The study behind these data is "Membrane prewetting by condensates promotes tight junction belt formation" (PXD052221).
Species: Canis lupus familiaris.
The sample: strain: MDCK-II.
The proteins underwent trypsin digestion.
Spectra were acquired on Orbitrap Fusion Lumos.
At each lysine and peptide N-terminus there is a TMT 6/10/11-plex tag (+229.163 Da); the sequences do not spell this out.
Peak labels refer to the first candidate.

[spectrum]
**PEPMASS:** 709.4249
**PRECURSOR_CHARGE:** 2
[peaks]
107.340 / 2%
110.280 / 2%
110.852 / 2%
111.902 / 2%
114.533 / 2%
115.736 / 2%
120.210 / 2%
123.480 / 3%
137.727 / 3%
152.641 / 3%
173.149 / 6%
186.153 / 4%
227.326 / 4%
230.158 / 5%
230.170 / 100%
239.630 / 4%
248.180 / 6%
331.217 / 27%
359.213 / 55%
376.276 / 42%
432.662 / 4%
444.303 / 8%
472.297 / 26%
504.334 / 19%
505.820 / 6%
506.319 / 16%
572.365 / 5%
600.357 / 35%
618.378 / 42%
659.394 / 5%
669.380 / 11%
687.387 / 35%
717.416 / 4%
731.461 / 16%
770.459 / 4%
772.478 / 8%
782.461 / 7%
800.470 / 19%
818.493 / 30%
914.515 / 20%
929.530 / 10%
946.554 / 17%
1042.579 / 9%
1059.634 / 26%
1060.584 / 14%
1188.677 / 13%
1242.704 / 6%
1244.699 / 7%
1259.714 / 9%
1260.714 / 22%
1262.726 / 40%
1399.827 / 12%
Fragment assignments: 376.276 = y1 +K; 504.334 = y2 +Q; 618.378 = y3 +N; 731.461 = y4 +I; 818.493 = y5 +S; 946.554 = y6 +Q; 1059.634 = y7 +L; 359.213 = b1 +E; 472.297 = b2 +L; 600.357 = b3 +Q; 687.387 = b4 +S; 800.470 = b5 +I; 914.515 = b6 +N; 1042.579 = b7 +Q; 929.530 = y6-NH3; 669.380 = b4-H2O; 782.461 = b5-H2O; 331.217 = a1; 444.303 = a2; 572.365 = a3; 659.394 = a4; 772.478 = a5; 230.170 = intact tag
Match: ELQSINQK, secure, 99%
Chemical formula: C56[13C]8H110N14[15N]2O19
Calculated mass: 1416.8342 Da
Bond coverage: 7 of 7
Protein's organism: Canis lupus
Measured neutral mass: 1416.835 Da